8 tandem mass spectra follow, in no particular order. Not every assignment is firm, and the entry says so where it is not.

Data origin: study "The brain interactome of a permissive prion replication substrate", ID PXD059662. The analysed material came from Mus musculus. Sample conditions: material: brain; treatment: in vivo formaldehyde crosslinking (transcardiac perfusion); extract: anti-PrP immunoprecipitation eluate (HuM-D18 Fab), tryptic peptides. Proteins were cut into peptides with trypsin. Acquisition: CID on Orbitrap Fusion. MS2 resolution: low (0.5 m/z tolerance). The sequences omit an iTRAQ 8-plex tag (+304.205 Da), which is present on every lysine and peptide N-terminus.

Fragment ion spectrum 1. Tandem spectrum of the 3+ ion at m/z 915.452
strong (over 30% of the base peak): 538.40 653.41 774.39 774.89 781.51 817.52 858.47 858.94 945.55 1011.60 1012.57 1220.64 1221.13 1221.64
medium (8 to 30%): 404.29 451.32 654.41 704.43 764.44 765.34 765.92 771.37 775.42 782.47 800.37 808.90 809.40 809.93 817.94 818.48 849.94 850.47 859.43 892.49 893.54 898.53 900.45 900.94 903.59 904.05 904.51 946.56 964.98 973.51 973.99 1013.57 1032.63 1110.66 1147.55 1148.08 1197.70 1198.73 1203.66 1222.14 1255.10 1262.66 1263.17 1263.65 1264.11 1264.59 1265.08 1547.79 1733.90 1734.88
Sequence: VDNALQSGNSQESVTEQDSK
Assignment confidence: firm
Peak assignments:
y1: 451.32
y2: 538.40
y3: 653.41
y4: 781.51
y6: 1011.60
y7: 1110.66
y8: 1197.70
y11(2+): 771.37
y14(2+): 900.45
b1: 404.29
b4: 704.43
b5: 817.52
b6: 945.55
b7: 1032.63
b9: 1203.66
b12: 1547.79
b12(2+): 774.39
b13(2+): 817.94
b14: 1733.90
b19(2+): 1147.55
y4-NH3: 764.44
y5-H2O: 892.49
b13-H2O(2+): 808.90
b14-H2O(2+): 858.47
b16-H2O(2+): 973.51
y3 iso1: 654.41
y4 iso1: 782.47
b6 iso1: 946.56
y6 iso1: 1012.57
y8 iso1: 1198.73
b14 iso1: 1734.88

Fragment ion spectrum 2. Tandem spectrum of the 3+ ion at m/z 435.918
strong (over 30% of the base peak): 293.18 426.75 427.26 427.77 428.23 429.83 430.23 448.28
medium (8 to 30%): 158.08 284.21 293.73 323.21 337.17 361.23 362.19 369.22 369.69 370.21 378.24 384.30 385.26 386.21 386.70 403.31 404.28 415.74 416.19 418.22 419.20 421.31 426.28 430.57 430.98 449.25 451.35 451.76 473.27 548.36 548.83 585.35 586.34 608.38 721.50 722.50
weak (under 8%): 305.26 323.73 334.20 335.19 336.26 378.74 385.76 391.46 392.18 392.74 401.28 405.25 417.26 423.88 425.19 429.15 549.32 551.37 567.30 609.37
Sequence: VFGLHSVSR
Assignment confidence: firm
Peak assignments:
y3: 361.23
y4: 448.28
y5: 585.35
y5(2+): 293.18
y7(2+): 378.24
y8(2+): 451.76
b1: 404.28
b2: 551.37
b3: 608.38
b4: 721.50
b5(2+): 429.83
b6(2+): 473.27
y1-NH3: 158.08
y5-H2O: 567.30
b1 iso1: 405.25
y4 iso1: 449.25
y5 iso1: 586.34
b3 iso1: 609.37
b4 iso1: 722.50

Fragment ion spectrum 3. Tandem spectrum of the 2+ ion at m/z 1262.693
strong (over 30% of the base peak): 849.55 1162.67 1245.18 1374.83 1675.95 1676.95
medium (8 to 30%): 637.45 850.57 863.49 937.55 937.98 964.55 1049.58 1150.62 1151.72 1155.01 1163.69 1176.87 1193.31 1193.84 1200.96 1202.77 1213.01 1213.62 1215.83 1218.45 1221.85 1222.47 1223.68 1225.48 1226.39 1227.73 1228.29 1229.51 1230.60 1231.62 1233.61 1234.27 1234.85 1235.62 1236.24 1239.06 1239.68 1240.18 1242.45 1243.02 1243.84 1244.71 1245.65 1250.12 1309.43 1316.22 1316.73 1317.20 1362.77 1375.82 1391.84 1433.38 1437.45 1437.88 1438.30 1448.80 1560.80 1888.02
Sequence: ISVGSDADLVIWDPDSVK
Assignment confidence: good
Peak assignments:
y3: 637.45
y5: 849.55
y6: 964.55
y7: 1150.62
y9: 1362.77
b6: 863.49
b8: 1049.58
b9: 1162.67
b11: 1374.83
b12: 1560.80
b13: 1675.95
b15: 1888.02
y5 iso1: 850.57
y7 iso1: 1151.72
b9 iso1: 1163.69
b11 iso1: 1375.82
b13 iso1: 1676.95

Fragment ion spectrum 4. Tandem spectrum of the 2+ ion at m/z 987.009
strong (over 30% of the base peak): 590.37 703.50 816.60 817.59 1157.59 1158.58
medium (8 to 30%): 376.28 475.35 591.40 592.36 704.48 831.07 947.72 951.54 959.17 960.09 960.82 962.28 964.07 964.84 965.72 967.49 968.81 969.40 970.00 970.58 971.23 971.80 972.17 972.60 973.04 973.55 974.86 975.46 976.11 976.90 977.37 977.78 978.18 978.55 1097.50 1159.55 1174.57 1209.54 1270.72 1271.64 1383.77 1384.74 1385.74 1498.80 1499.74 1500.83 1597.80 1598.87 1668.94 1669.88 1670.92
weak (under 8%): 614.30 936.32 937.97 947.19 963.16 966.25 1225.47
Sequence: AVDLIPWMEYEFR
Assignment confidence: firm
Peak assignments:
y4: 614.30
y8: 1157.59
y9: 1270.72
y10: 1383.77
y11: 1498.80
y12: 1597.80
b1: 376.28
b2: 475.35
b3: 590.37
b4: 703.50
b5: 816.60
b3 iso1: 591.40
b4 iso1: 704.48
b5 iso1: 817.59
y8 iso1: 1158.58
y9 iso1: 1271.64
y10 iso1: 1384.74
y11 iso1: 1499.74

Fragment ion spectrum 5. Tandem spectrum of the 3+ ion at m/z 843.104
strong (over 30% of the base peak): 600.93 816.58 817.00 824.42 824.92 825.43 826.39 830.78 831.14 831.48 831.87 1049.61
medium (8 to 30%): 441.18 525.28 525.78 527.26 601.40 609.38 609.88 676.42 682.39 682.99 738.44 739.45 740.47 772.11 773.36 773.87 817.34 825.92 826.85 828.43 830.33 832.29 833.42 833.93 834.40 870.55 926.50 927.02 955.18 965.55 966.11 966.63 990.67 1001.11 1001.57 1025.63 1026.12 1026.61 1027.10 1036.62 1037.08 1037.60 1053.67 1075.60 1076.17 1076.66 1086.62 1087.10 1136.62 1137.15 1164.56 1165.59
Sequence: AFGFNVLFYDPYLSDGIER
Assignment confidence: good
Peak assignments:
y6: 676.42
y9: 1049.61
y9(2+): 525.28
y10: 1164.56
b7: 1053.67
b9(2+): 682.39
b13(2+): 926.50
b7-NH3: 1036.62
y10 iso1: 1165.59

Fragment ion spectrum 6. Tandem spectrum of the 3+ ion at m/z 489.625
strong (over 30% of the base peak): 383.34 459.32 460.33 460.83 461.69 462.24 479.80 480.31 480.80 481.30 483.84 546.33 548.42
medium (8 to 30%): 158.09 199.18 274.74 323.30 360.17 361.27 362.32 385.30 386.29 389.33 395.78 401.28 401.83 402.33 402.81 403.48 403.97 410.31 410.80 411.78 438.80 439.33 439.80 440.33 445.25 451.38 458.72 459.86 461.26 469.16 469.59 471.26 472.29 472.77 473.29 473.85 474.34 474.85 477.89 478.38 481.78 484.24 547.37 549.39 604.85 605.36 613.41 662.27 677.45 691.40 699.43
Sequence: SRELEPK
Assignment confidence: tentative
Alternative assignments: VALDSEPK (speculative)
The evidence is split between these peptides.
Peak assignments (first sequence):
y2: 548.42
b2(2+) or y2(2+): 274.74
y4(2+) or b4(2+): 395.78
y5(2+) or b5(2+): 460.33
y3 or b3: 677.45
parent-H2O(3+): 483.84
y2 iso1: 549.39

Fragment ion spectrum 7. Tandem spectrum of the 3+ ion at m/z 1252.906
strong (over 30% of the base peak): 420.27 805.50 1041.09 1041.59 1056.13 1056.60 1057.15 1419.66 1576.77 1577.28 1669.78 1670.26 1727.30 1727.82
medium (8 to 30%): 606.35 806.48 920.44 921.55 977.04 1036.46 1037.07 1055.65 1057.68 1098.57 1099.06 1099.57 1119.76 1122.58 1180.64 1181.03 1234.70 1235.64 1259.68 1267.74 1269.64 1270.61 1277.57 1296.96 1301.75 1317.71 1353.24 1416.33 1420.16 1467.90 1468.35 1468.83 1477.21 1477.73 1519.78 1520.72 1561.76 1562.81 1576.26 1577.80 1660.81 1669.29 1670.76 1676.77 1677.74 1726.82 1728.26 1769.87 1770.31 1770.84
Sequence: DGEPIENEEEDDEKHIFSDDSSELTIR
Assignment confidence: good
Peak assignments:
y7: 805.50
y8: 920.44
y10: 1122.58
y11: 1269.64
y13: 1519.78
y15(2+): 1041.09
y16(2+): 1098.57
y24(2+): 1576.26
y26(2+): 1669.78
b1: 420.27
b3: 606.35
b9: 1317.71
b11: 1561.76
b12: 1676.77
b14(2+): 1119.76
b19(2+): 1419.66
b16-H2O(2+): 1235.64
b20-H2O(2+): 1467.90
y7 iso1: 806.48
y13 iso1: 1520.72
b11 iso1: 1562.81
b12 iso1: 1677.74

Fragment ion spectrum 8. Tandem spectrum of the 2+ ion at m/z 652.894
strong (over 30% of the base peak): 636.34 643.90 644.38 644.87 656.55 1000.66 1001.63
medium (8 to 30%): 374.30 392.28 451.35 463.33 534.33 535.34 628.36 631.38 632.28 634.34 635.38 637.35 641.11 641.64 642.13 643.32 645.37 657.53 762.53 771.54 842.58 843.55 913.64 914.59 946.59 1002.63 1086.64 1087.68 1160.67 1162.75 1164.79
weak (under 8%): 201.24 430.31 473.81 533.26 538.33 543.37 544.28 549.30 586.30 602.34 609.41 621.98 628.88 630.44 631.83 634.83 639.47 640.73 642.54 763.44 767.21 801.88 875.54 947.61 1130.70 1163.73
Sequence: SAADIIALAR
Assignment confidence: firm
Peak assignments:
y4: 430.31
y5: 543.37
y6: 656.55
y7: 771.54
y8: 842.58
y9: 913.64
b1: 392.28
b2: 463.33
b3: 534.33
b5: 762.53
b6: 875.54
b7: 946.59
b9: 1130.70
y6-NH3: 639.47
b4-H2O: 631.38
parent-H2O(2+): 643.90
b3 iso1: 535.34
y6 iso1: 657.53
y8 iso1: 843.55
y9 iso1: 914.59
b7 iso1: 947.61